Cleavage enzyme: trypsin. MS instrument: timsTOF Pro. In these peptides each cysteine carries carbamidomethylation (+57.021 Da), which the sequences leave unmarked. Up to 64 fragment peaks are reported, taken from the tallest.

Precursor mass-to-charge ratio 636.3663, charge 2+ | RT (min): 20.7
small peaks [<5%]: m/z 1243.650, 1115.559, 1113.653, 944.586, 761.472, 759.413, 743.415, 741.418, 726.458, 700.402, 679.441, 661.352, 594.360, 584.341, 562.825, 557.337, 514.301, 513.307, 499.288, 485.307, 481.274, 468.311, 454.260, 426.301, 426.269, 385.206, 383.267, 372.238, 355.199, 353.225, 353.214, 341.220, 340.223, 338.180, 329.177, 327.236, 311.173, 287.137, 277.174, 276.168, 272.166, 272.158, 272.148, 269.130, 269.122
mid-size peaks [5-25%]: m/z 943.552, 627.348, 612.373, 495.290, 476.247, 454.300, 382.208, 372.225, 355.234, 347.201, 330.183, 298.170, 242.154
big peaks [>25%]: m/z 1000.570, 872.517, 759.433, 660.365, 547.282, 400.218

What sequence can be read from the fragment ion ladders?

The precursor ion at m/z 636.3663 carries charge 2+, so its neutral mass is 1270.718 Da.

y series, C-terminal end first, starting from the mass of water plus a proton (19.018):
y2 276.168: +257.150 = maybe E + K, or R + T; order not shown
y3 347.201: +71.033 = A
y4 476.247: +129.046 = E
y5 547.282: +71.035 = A
y6 660.365: +113.083 = L/I
y7 759.433: +99.068 = V
y8 872.517: +113.084 = L/I
y9 943.552: +71.035 = A
y10 1000.570: +57.018 = G
y11 1113.653: +113.083 = L/I
Gap from the last y ion to MH+: 158.07 = maybe A + S, or G + T; order not shown

b ions: N-terminus first, starting mass one proton (1.007):
b ion 272.158: +271.151 = a gap (residues unknown)
b ion 329.177: +57.019 = G
b ion 400.218: +71.041 = A
b ion 513.307: +113.089 = L/I
b ion 612.373: +99.066 = V

So far the sequence reads <gap 158.07>LGALVLAEA<gap 257.150>, with masses in place of the unread parts. I and L are not distinguished.

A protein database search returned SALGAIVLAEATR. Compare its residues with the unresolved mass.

158.07: SA, 158.069 by calculation
257.150: TR, 257.149 by calculation
Peptide mass: 1270.725 Da (calculated).

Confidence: 99%
Peak identities: {"759.433": "y7", "660.365": "y6", "872.517": "y8", "1000.570": "y10", "547.282": "y5", "400.218": "b5", "476.247": "y4", "943.552": "y9", "612.373": "b7", "372.225": "a5", "355.234": "LGAI internal", "330.183": "y3-NH3", "382.208": "b5-H2O", "495.290": "b6-H2O", "347.201": "y3", "329.177": "b4", "485.307": "a6", "1113.653": "y11", "272.158": "b3", "557.337": "y11^2+", "513.307": "b6", "741.418": "y7-H2O", "311.173": "b4-H2O", "594.360": "b7-H2O", "341.220": "GAIV internal", "584.341": "y12-NH3^2+", "276.168": "y2", "385.206": "LAEA internal"}